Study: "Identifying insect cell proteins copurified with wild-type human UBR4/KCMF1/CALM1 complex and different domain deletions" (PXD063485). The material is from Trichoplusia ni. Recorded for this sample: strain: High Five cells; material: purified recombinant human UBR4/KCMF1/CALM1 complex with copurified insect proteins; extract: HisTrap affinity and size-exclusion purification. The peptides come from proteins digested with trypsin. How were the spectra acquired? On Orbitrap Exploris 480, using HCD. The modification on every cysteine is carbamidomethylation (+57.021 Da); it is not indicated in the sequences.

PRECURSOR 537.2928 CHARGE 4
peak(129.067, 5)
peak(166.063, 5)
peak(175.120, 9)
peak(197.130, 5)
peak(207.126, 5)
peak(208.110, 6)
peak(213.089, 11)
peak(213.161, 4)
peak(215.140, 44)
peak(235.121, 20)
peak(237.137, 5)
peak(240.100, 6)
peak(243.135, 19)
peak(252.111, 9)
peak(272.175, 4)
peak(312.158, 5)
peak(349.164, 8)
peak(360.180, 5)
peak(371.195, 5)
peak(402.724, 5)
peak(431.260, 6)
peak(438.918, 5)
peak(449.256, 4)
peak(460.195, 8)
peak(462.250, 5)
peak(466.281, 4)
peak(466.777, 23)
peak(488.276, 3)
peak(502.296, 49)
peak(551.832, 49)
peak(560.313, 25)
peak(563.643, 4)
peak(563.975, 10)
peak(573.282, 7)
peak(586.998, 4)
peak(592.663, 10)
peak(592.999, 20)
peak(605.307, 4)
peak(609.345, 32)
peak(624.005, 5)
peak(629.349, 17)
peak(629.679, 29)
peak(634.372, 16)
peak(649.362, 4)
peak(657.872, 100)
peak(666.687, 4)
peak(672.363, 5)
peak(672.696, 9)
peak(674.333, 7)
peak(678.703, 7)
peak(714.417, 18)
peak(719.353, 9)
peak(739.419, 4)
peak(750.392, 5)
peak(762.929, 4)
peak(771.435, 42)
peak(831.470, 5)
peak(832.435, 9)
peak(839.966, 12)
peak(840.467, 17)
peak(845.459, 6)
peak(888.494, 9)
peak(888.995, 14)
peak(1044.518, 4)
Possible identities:
  LEQPHNLPDVAAARPAPPPR: secure
Monoisotopic mass: 2145.1443 Da | Mass error: -1.0 ppm | Bond coverage: 15 of 19 | Protein match: Rho GTPase-activating protein 190 isoform X1 (LOC113498072, A0A7E5VZJ4) | Measured neutral mass: 2145.142 Da | Order not shown by the fragments: L1-E2, A13-R14, P15-A16
Ions assigned: 175.120 is y1, 207.126 is int. PH-CO, 213.089 is int. PD, 215.140 is a2, 235.121 is int. PH, 243.135 is b2, 252.111 is int. HN, 272.175 is y2, 312.158 is int. PDV, 349.164 is int. PHN, 360.180 is b6²⁺, 371.195 is b3, 431.260 is y8²⁺, 438.918 is y13³⁺, 449.256 is y4-NH3, 462.250 is int. PHNL, 466.281 is y4, 466.777 is y9²⁺, 502.296 is y10²⁺, 551.832 is y11²⁺, 560.313 is y16³⁺, 592.663 is y17³⁺, 592.999 is y17³⁺ M+1, 605.307 is b5, 609.345 is y12²⁺, 634.372 is y6, 649.362 is y13-NH3²⁺, 657.872 is y13²⁺, 674.333 is int. PHNLPD, 714.417 is y14²⁺, 719.353 is b6, 762.929 is y15-NH3²⁺, 771.435 is y15²⁺, 832.435 is b7, 839.966 is y16²⁺, 840.467 is y16²⁺ M+1, 888.494 is y17²⁺, 888.995 is y17²⁺ M+1, 1044.518 is b9